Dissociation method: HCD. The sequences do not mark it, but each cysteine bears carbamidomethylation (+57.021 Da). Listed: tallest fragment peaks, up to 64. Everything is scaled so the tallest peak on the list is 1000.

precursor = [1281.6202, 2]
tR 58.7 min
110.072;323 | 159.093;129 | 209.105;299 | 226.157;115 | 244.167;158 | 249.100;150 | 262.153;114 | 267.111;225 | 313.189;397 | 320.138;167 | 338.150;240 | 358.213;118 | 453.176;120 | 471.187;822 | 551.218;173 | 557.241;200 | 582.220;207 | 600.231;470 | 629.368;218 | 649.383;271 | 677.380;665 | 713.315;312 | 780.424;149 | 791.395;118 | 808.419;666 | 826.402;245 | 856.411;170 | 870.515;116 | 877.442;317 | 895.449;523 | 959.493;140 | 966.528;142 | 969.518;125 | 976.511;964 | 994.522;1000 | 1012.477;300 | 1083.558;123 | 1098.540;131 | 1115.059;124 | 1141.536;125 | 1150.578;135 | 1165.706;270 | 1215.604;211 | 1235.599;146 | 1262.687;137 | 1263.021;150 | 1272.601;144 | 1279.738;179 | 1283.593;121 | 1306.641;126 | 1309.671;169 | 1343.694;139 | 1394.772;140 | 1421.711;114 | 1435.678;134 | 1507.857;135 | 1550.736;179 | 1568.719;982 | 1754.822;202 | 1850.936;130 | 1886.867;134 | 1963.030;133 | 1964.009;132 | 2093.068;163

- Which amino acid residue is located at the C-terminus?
  That is aspartate (D).

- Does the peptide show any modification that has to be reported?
  Nope.

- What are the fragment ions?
  471.187 y4, 600.231 y5 +E, 713.315 y6 +I, 826.402 y7 +L, 1012.477 y8 +W, 1141.536 y9 +E, 1568.719 y13, 1754.822 y15 +SV, 313.189 b3 +ALQ, 677.380 b6 +LNH, 808.419 b7 +M, 895.449 b8 +S, 994.522 b9 +V, 1421.711 b13, 1115.059 b19++, 1150.578 b20++ +A, 453.176 y4-H2O, 582.220 y5-H2O, 791.395 b7-NH3, 877.442 b8-H2O, 976.511 b9-H2O, 649.383 a6, 780.424 a7, 966.528 a9, 1272.601 prec-H2O++, 209.105 int HA, 249.100 int EH-H2O, 267.111 int EH, 320.138 int EHA-H2O, 338.150 int EHA, 557.241 int PQAME, 110.072 imm H, 159.093 imm W

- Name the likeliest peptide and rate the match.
  ALQLNHMSVPQAMEWLIEHAED [confident]

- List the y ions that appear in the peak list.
  y4, y5, y6, y7, y8, y9, y13 and y15.